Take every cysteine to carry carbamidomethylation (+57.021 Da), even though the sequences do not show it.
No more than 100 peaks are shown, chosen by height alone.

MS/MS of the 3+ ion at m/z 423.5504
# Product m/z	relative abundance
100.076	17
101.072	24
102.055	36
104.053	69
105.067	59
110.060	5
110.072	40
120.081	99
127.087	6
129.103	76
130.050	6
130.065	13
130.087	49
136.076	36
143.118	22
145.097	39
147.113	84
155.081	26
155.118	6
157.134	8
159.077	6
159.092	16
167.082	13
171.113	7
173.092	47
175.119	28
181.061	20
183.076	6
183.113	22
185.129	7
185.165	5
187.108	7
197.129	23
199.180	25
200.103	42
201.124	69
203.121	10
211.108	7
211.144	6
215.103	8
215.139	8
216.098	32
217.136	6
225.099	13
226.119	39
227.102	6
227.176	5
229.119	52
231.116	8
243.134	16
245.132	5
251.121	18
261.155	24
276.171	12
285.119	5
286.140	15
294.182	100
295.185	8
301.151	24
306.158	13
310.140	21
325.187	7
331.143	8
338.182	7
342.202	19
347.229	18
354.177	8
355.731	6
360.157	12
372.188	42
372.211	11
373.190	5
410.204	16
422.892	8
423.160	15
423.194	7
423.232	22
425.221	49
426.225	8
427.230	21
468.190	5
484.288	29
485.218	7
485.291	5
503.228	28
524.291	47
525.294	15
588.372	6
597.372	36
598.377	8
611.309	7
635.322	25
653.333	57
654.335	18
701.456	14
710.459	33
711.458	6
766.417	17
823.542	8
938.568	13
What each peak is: imm Q 101.072, imm E 102.055, imm M 104.053, imm F 120.081, y1-H2O 129.103, y1-NH3 130.087, a2 145.097, y1 147.113, b2-H2O 155.081, b2 173.092, b3-H2O 226.119, y2-H2O 276.171, y2 294.182, y2+i 295.185, internal-TAQ 301.151, internal-AQM 331.143, internal-LEV 342.202, b4-H2O 354.177, internal-EVM 360.157, b4 372.188, internal-QML 373.190, y3 425.221, y3+i 426.225, b5-H2O 485.218, b5 503.228, y4 524.291, y4+i 525.294, y5-H2O 635.322, y5 653.333, y5+i 654.335, y6 766.417
Likeliest peptide: ATAQMLEVMFK
Certainty: 99%
Mods: none; Elemental formula: C56H93N13O16S2; Backbone bonds with an ion: 8 of 10; Organism: Homo sapiens; Precursor neutral mass: 1267.629 Da; Order taken from the database: A1-T2, A3-Q4

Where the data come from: This sample is of Homo sapiens origin. The proteins were cleaved with trypsin. Ion dissociation was performed by HCD.